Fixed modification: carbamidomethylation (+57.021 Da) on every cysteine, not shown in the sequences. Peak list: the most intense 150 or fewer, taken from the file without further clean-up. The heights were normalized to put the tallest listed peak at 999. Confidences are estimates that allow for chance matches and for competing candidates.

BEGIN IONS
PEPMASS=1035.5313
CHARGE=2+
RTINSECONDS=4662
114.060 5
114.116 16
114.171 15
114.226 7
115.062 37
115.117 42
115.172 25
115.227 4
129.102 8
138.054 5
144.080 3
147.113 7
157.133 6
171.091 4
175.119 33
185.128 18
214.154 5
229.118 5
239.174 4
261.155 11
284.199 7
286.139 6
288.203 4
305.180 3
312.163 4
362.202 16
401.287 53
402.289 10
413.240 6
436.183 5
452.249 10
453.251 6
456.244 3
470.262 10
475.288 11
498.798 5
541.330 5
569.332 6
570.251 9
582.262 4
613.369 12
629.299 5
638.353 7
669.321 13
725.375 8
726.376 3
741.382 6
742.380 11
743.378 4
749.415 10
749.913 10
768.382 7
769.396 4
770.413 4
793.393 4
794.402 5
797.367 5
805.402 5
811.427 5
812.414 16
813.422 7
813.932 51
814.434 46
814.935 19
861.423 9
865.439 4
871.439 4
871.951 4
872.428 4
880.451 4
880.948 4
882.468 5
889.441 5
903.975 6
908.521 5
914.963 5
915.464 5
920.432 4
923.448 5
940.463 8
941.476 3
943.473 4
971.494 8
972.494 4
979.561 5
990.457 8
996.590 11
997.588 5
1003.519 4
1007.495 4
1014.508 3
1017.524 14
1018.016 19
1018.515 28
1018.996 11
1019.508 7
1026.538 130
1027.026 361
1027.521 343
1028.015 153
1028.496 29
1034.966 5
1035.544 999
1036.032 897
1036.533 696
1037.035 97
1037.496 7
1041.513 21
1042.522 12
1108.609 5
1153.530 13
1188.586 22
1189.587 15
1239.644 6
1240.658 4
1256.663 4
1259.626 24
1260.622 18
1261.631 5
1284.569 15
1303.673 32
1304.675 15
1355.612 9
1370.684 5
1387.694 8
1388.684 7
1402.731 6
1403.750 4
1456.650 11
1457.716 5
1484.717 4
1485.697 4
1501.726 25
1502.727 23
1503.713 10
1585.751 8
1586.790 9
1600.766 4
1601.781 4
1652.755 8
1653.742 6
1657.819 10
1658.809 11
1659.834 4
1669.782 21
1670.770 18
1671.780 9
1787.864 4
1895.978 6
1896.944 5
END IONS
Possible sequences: {"LAVEGVNQAFTQSSYLTNK": "firm, 99%"}
Error: +2.5 ppm
Bonds covered: 17 of 18
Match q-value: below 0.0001
From protein: DUF4136 domain-containing protein (DWX27_13710, A0A3E4KWV8)
Position in protein: 192-210
Precursor neutral mass: 2069.048 Da
What each peak is: 147.113 y1, 261.155 y2, 362.202 y3, 475.288 y4, 638.353 y5, 725.375 y6, 812.414 y7, 940.463 y8, 1041.513 y9, 1188.586 y10, 1259.626 y11, 1387.694 y12, 1501.726 y13, 1657.819 y15, 943.473 y17++, 185.128 b2, 284.199 b3, 413.240 b4, 470.262 b5, 569.332 b6, 811.427 b8, 882.468 b9, 129.102 y1-H2O, 923.448 y8-NH3, 1484.717 y13-NH3, 452.249 b5-H2O, 794.402 b8-NH3, 865.439 b9-NH3, 157.133 a2, 541.330 a6, 1026.538 prec-H2O++, 1027.026 prec-NH3++, 229.118 int(VE), 286.139 int(VEG), 453.251 b5-H2O 13C, 726.376 y6 13C, 813.422 y7 13C, 1027.521 prec-NH3++ 13C, 1028.015 prec-NH3++ 13C2, 1042.522 y9 13C, 1189.587 y10 13C, 1260.622 y11 13C, 1261.631 y11 13C2, 1502.727 y13 13C, 1658.809 y15 13C

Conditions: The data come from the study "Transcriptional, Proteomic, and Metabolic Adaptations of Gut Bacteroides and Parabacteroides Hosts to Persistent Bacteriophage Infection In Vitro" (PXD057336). The peptides come from proteins digested with trypsin. Instrument: Orbitrap Exploris 480; fragmentation: HCD.